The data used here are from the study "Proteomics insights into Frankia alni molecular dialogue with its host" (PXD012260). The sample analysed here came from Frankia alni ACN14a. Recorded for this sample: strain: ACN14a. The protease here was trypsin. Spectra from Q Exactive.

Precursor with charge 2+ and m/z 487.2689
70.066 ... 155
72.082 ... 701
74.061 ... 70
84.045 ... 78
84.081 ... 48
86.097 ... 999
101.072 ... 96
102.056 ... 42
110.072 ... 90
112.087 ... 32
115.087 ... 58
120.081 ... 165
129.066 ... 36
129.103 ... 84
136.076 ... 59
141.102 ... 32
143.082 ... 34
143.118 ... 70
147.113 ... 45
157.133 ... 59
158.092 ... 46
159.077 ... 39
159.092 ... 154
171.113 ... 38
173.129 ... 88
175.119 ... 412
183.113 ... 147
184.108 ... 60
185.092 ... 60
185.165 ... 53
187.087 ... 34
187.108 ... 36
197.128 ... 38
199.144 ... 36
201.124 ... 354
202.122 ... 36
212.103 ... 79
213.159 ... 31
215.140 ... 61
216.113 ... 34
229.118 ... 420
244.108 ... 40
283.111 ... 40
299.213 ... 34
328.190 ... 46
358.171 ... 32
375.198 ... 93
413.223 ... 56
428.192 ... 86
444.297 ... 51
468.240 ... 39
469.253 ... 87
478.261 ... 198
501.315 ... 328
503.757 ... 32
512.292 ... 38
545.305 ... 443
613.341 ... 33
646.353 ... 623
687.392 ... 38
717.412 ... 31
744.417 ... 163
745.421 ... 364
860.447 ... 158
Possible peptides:
1) LDVTGLAER | 99%
Mods: none
Theoretical neutral mass: 972.5240 Da
Explained intensity: 64%
Bond coverage: 6 of 8
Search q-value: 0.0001
Protein: Thioredoxin domain-containing protein (FRAAL5492, Q0REI5)
Species: Frankia alni
Measured neutral mass: 972.523 Da
Assignments:
175.119  y1
375.198  y3
545.305  y5
646.353  y6
745.421  y7
860.447  y8
229.118  b2
328.190  b3
158.092  y1-NH3
358.171  y3-NH3
201.124  a2
478.261  prec-H2O²⁺
143.118  GL-CO internal
159.077  TG internal
171.113  GL internal
72.082  V immonium
74.061  T immonium
84.045  E-H2O immonium
86.097  L/I immonium
102.056  E immonium
112.087  R-NH3 immonium
Probably mixed in: QTGWGGLVR, charge 2, m/z 487.26; its peaks: y4 444.297, y5 501.315, y6 687.392, y7 744.417